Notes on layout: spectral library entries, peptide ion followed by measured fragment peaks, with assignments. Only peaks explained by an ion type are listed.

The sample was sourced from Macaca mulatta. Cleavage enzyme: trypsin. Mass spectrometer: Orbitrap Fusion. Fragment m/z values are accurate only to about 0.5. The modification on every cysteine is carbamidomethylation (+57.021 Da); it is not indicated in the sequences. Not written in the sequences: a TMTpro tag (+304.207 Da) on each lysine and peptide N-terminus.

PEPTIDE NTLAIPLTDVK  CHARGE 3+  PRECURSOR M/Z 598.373
409.26 = 18% "b5++"
451.35 = 79% "y1"
452.31 = 11% "y1 isotope"
457.80 = 5% "b6++"
479.88 = 14% "y6-H2O++"
488.86 = 74% "y6++"
514.34 = 11% "b7++"
550.42 = 37% "y2"
551.41 = 7% "y2 isotope"
564.89 = 28% "b8++"
613.40 = 5% "b9-H2O++"
622.41 = 17% "b9++"
665.42 = 21% "y3"
666.46 = 7% "y3 isotope"
671.94 = 89% "b10++"
704.46 = 19% "b4"
705.45 = 5% "b4 isotope"
766.52 = 8% "y4"
817.57 = 100% "b5"
976.68 = 16% "y6"
977.64 = 5% "y6 isotope"
Confidence: 99%

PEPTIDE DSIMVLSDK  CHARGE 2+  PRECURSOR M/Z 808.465
420.20 = 35% "b1"
433.29 = 30% "y1-H2O or y5++"
451.29 = 89% "y1"
620.35 = 46% "b3"
653.40 = 72% "y3"
751.46 = 37% "b4"
766.44 = 58% "y4"
799.46 = 25% "parent-H2O++"
850.49 = 83% "b5"
865.64 = 54% "y5"
963.64 = 34% "b6"
996.68 = 45% "y6"
1165.69 = 100% "b8"
1196.73 = 52% "y8"
1197.82 = 24% "y8 isotope"
Confidence: 99%

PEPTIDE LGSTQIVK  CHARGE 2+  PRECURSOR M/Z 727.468
418.29 = 41% "b1"
451.38 = 67% "y1"
550.46 = 82% "y2"
663.54 = 62% "y3"
718.44 = 51% "parent-H2O++"
791.60 = 74% "y4"
892.63 = 29% "y5"
904.59 = 49% "b6"
1003.74 = 100% "b7"
1036.71 = 70% "y7"
Confidence: 99%

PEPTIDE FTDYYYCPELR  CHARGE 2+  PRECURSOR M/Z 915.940
452.29 = 17% "b1"
514.30 = 9% "y4"
668.39 = 85% "b3"
669.42 = 25% "b3 isotope"
674.35 = 11% "y5"
831.46 = 11% "b4"
837.44 = 15% "y6"
838.42 = 9% "y6 isotope"
906.98 = 8% "parent-H2O++"
994.51 = 13% "b5"
1000.56 = 10% "y7"
1157.56 = 11% "b6"
1163.56 = 100% "y8"
1164.61 = 59% "y8 isotope"
1278.56 = 8% "y9"
1317.67 = 18% "b7"
1318.62 = 18% "b7 isotope"
1379.67 = 18% "y10"
1543.78 = 16% "b9"
1544.73 = 17% "b9 isotope"
Confidence: 99%

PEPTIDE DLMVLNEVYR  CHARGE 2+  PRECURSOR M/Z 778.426
420.25 = 63% "b1"
437.24 = 14% "y3"
533.32 = 19% "b2"
566.35 = 10% "y4"
636.41 = 11% "a3"
664.38 = 42% "b3"
680.39 = 15% "y5"
763.46 = 38% "b4"
764.37 = 10% "b4 isotope"
769.35 = 22% "parent-H2O++"
793.45 = 24% "y6"
876.54 = 23% "b5"
892.55 = 21% "y7"
990.58 = 10% "b6"
1023.64 = 29% "y8"
1119.67 = 39% "b7"
1136.62 = 100% "y9"
1137.58 = 26% "y9 isotope"
1218.70 = 20% "b8"
1381.77 = 30% "b9"
Confidence: 99%